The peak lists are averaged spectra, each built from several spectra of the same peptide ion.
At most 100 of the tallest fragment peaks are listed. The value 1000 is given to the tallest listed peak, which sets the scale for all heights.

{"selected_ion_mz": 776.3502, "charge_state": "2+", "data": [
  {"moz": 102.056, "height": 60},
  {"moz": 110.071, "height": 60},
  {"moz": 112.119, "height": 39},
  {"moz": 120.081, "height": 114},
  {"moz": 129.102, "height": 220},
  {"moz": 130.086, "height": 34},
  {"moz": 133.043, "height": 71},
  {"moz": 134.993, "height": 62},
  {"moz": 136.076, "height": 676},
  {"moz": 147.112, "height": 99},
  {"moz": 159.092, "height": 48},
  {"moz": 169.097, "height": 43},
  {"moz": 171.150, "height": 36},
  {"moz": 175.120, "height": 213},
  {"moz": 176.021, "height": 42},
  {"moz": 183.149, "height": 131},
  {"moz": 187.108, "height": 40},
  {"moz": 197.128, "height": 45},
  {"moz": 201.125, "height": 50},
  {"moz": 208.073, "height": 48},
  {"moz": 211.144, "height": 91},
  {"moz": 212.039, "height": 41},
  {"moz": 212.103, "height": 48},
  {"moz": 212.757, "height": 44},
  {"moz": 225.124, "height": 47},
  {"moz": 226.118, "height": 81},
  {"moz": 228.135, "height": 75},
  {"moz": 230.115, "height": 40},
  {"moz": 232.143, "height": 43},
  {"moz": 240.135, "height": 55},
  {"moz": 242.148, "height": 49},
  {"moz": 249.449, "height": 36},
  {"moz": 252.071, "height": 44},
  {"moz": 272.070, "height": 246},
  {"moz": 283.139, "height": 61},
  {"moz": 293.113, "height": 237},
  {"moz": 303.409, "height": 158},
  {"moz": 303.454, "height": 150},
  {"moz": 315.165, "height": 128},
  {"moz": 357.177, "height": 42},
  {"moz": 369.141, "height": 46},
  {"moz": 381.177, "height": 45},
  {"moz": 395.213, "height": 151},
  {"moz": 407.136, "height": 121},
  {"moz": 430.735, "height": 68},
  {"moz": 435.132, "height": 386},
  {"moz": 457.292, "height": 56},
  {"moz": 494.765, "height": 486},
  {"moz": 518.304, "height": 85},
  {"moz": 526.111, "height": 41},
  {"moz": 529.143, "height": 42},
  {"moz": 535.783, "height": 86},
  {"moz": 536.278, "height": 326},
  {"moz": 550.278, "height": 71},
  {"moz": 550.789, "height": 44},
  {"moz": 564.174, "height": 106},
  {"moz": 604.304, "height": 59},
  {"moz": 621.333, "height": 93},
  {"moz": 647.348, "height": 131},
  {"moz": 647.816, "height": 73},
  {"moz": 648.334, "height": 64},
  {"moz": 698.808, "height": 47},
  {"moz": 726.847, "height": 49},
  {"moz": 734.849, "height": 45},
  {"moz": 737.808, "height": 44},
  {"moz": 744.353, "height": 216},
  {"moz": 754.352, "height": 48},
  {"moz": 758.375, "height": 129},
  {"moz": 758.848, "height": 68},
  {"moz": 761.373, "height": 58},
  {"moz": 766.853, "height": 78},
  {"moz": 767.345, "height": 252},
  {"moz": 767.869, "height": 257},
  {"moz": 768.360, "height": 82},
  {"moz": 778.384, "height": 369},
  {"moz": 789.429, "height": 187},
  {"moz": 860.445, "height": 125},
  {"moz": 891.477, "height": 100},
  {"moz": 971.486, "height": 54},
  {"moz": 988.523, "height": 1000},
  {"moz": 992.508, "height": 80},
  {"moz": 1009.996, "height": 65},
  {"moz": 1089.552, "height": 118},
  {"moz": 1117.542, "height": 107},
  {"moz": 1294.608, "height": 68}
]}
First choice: C[Pyro-carbamidomethyl]QYEPIMETNRK (prob. 0.99)
PTMs: cyclised carbamidomethylation on C1 | Calculated mass: 1550.6857 Da | Share of listed intensity explained: 50%
Assigned peaks: [(988.52, "y8"), (136.08, "immonium Y"), (494.77, "y8++"), (435.13, "b3"), (778.38, "y6"), (767.35, "prec-H2O++"), (272.07, "b2"), (293.11, "internal YE"), (129.10, "y1-H2O"), (183.15, "internal PI-CO"), (647.35, "y5"), (407.14, "a3"), (564.17, "b4"), (891.48, "y7"), (147.11, "y1"), (211.14, "internal PI"), (518.30, "y4"), (550.28, "y9-H2O++"), (102.06, "immonium E"), (971.49, "y8-NH3"), (381.18, "y6-NH3++"), (550.79, "y9-H2O++ iso1"), (130.09, "y1-NH3")]

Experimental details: The specimen is from Escherichia coli. Fragmentation was done with HCD.